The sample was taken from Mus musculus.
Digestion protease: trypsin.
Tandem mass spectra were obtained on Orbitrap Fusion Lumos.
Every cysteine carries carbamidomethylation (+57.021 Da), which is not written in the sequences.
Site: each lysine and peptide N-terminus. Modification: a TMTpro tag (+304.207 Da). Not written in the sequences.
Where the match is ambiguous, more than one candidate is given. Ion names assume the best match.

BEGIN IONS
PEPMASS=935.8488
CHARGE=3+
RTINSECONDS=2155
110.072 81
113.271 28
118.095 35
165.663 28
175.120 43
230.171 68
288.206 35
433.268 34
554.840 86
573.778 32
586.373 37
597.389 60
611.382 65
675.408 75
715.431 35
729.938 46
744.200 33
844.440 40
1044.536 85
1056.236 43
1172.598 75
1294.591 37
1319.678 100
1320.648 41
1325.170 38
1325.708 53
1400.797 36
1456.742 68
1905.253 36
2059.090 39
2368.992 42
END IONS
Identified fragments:
| m/z | ion |
|---|---|
| 175.120 | y1 +R |
| 288.206 | y2 +L |
| 586.373 | y5 +ANL |
| 844.440 | y7 +EE |
| 1044.536 | y9 +AE |
| 1172.598 | y10 +Q |
| 1319.678 | y11 +F |
| 1456.742 | y12 +H |
| 433.268 | b1 +Q |
| 554.840 | b4 2+ +KEN |
| 611.382 | b5 2+ +I |
| 675.408 | b6 2+ +Q |
| 110.072 | Imm-H |
Peptide: QKENIQHFQAEEEANLLR - 0.99
Molecular formula: C110[13C]14H199N31[15N]4O38
Monoisotopic mass: 2804.5066 Da
Bond coverage: 11 of 17
From protein: Serine/threonine-protein kinase TAO1 (Taok1, Q5F2E8)
Protein positions: 588-605
Observed mass: 2804.525 Da
Stretches of unproven order: K2-N4, A10-E11, A14-L16